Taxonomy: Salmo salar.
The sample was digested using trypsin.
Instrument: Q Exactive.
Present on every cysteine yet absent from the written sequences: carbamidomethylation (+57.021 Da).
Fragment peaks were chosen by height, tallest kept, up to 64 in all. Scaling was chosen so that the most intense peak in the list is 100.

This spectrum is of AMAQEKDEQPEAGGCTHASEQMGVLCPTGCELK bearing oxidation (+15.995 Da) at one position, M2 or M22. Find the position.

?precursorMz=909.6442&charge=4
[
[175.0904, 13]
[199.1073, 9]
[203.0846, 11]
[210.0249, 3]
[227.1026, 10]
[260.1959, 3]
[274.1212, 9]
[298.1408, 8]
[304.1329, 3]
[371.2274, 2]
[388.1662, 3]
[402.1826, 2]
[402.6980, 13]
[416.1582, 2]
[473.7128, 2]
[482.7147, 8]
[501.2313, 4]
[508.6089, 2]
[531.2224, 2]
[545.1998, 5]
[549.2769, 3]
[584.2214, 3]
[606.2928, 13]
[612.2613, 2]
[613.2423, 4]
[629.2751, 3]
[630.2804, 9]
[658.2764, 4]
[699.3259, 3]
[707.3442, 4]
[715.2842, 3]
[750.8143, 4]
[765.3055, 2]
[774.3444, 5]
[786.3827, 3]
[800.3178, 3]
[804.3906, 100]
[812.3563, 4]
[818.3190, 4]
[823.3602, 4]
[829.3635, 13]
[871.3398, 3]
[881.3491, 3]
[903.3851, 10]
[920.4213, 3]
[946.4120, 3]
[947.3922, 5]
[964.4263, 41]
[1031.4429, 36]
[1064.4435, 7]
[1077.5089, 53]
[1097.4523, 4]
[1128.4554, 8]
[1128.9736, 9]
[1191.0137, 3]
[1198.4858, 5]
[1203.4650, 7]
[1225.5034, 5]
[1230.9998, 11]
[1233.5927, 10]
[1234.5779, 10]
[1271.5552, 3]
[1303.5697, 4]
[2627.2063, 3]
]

The site is M22, and the peptide is written AMAQEKDEQPEAGGCTHASEQM[Oxidation]GVLCPTGCELK. When tested against b2 at 203.0846, b8 at 903.3851 and b9 at 1031.4429, the placement at M22 holds and the placement at M2 does not.

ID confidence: 99%
Explained peaks:
- y2 +LK, 260.1959
- y4 +CE, 549.2769
- y5 +G, 606.2928
- y6 +T, 707.3442
- y7 +P, 804.3906
- y7(2+), 402.6980
- y8 +C, 964.4263
- y8(2+), 482.7147
- y9 +L, 1077.5089
- y11 +GV, 1233.5927
- b2 +AM, 203.0846
- b3 +A, 274.1212
- b4 +Q, 402.1826
- b5 +E, 531.2224
- b7 +KD, 774.3444
- b8 +E, 903.3851
- b9 +Q, 1031.4429
- b11(2+) +PE, 629.2751
- b20(2+), 1064.4435
- b21(2+) +Q, 1128.4554
- y3-H2O, 371.2274
- y7-H2O, 786.3827
- y8-H2O, 946.4120
- y8-NH3, 947.3922
- y8-H2O(2+), 473.7128
- a2, 175.0904
- PT internal, 199.1073
- PE internal, 227.1026
- PEA internal, 298.1408
- M[Oxidation]GV internal, 304.1329
- CPTG internal, 416.1582
- QEKD internal, 501.2313
- PTGCE internal, 545.1998